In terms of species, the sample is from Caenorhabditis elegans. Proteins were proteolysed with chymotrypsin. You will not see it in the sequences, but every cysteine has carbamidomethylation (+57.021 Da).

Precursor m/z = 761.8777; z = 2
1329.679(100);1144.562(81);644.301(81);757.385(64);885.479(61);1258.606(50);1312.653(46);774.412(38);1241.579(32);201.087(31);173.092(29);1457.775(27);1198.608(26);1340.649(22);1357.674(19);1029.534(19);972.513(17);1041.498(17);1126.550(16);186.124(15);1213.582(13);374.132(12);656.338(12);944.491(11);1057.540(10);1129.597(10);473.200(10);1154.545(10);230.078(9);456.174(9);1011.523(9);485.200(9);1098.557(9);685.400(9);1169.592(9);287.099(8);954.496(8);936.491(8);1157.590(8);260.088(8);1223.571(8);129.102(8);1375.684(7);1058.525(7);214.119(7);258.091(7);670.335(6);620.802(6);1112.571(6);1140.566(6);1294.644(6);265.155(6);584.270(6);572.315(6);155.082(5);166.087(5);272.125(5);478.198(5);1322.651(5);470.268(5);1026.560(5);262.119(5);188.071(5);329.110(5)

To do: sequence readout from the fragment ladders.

At charge 2+, a precursor m/z of 761.8777 gives a neutral mass of 1521.741 Da.

Series: b; read from: N-terminus; start: a proton (1.007):
b2 201.087: +200.080 = perhaps A + E (order unknown)
b3 272.125: +71.038 = A
b? 644.301: +372.176 = perhaps W + W
b? 757.385: +113.084 = L/I
b? 885.479: +128.094 = K
b? 972.513: +87.034 = S
b? 1029.534: +57.021 = G
b? 1144.562: +115.028 = D
b? 1258.606: +114.044 = N
b? 1357.674: +99.068 = V
Gap between the last b ion and the whole peptide (MH+, less water): 147.06 = F

Together the steps give <200.080>A<372.176>LKSGDNVF, with each open stretch written as its mass. L is written for L/I.

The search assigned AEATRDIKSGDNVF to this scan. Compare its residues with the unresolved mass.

200.080 = AE (calculated 200.080)
372.176 = TRD (calculated 372.176)
The whole peptide comes to 1521.742 Da, against 1521.741 measured.

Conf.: confident
Assignments: 166.09 = y(1); 265.16 = y(2); 201.09 = b(2); 272.13 = b(3); 644.30 = b(6); 757.39 = b(7); 885.48 = b(8); 972.51 = b(9); 1029.53 = b(10); 1144.56 = b(11); 1258.61 = b(12); 1357.67 = b(13); 954.50 = b(9)-H2O; 1011.52 = b(10)-H2O; 1126.55 = b(11)-H2O; 1241.58 = b(12)-NH3; 620.80 = b(12)-H2O++; 1340.65 = b(13)-NH3; 670.34 = b(13)-H2O++; 173.09 = a(2); 1329.68 = a(13); 186.12 = internal NV-CO; 214.12 = internal NV; 230.08 = internal DN; 260.09 = internal SGD; 287.10 = internal GDN; 374.13 = internal SGDN